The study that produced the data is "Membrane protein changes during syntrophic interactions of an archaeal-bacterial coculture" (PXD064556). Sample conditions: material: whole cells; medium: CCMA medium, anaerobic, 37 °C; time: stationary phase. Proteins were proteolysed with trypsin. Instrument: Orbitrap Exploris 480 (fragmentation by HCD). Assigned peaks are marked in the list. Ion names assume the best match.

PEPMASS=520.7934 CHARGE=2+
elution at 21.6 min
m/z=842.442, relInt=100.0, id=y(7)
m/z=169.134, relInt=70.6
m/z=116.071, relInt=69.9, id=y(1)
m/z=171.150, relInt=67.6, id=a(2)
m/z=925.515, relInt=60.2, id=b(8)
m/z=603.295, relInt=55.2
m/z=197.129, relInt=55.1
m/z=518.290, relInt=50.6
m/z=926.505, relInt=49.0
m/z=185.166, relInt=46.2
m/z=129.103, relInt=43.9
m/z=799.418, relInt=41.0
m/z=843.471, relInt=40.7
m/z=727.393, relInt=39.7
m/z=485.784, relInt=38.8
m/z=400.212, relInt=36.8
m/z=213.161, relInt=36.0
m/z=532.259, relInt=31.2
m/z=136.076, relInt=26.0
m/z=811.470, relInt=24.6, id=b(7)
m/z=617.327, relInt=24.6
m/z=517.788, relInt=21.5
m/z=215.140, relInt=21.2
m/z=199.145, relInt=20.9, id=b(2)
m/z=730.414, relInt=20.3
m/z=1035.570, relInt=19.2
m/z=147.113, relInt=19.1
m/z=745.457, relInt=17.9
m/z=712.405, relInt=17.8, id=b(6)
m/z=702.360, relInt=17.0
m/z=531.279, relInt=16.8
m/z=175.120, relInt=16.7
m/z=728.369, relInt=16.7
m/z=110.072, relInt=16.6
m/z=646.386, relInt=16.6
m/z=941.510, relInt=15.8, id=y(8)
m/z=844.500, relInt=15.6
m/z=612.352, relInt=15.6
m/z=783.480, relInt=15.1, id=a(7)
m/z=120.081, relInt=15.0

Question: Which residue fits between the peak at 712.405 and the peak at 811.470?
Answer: Difference 99.065, in line with valine (V) (residue mass 99.068).

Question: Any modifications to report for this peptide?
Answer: No, none to report.

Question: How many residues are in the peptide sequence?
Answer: 9 residues long.

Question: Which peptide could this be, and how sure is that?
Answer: VVDLREVNP (prob. 99%)

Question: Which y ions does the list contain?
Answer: y1, y7 and y8.

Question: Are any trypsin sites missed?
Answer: Cleavage was missed after R5, for a total of 1.

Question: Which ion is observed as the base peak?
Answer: m/z 842.442 = y(7); the last 7 residues (DLREVNP), charge 1+.